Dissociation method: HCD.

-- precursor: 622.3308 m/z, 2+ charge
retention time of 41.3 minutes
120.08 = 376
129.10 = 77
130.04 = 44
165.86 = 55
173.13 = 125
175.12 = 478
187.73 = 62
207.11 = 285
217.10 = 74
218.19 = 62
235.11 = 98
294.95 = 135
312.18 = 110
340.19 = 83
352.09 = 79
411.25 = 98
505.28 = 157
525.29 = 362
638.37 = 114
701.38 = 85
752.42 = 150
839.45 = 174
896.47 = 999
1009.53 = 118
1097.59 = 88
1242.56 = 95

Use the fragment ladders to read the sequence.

Precursor m/z 622.3308, charge 2+, neutral mass 1242.647 Da.

Here is the y series, read from the C-terminus and starting from water plus a proton (19.018):
y1 175.12: +156.10 = R
y2 312.18: +137.06 = H
y3 411.25: +99.07 = V
y4 525.29: +114.04 = N
y5 638.37: +113.08 = L/I
y6 752.42: +114.05 = N
y7 839.45: +87.03 = S
y8 896.47: +57.02 = G
Step from the final y ion to the whole peptide (MH+): 347.18 = residues left unassigned

Result: {347.18}GSNLNVHR, incomplete where a mass is shown. Each L may be isoleucine.

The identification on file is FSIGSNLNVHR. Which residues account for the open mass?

FSI accounts for the 347.18 gap (calc. 347.185).
Whole peptide: calculated 1242.647 Da, measured 1242.647.

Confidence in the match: 99%
Peak annotations:
ion	m/z
y1	175.12
y2	312.18
y3	411.25
y4	525.29
y5	638.37
y6	752.42
y7	839.45
y8	896.47
y9^2	505.28
b2	235.11
b2-H2O	217.10
a2	207.11
immonium F	120.08